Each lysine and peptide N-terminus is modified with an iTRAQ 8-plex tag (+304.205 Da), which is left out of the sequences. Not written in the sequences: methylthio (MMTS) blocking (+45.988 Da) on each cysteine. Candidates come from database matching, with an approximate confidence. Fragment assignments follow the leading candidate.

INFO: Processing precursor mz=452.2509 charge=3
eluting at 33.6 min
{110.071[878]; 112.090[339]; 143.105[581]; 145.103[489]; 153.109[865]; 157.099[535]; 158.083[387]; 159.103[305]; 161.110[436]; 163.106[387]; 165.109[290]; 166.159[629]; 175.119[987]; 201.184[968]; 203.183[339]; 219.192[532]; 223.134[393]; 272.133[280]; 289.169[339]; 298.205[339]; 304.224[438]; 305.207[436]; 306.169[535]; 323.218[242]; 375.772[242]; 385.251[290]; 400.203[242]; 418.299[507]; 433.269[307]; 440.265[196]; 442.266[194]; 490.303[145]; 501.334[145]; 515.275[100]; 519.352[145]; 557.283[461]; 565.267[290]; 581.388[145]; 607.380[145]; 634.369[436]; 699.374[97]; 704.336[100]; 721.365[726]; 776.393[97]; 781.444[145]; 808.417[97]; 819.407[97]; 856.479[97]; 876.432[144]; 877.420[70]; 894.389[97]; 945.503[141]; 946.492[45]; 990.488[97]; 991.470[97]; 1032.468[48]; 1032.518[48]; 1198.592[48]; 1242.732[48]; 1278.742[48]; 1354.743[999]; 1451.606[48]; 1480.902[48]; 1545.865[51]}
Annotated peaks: y1 175.119 | y3++ 223.134 | b1 418.299 | b2-H2O 501.334 | b2 519.352 | y4-NH3 557.283 | b3 634.369 | y5-NH3 704.336 | y5 721.365 | b4 781.444 | precursor 1354.743
Ranking:
1) ITDFENRR, confident, 99%
Mods: only the fixed ones; Monoisotopic mass: 1353.7308 Da; Bonds covered: 6 of 7; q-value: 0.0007; From protein: Ubiquitin carboxyl-terminal hydrolase 7 (USP7, Q93009); Species: Homo sapiens

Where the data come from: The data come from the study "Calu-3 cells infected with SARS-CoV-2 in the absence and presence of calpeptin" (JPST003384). The sample derives from Homo sapiens. The digest was prepared with trypsin. Mass spectrometer: TripleTOF 5600.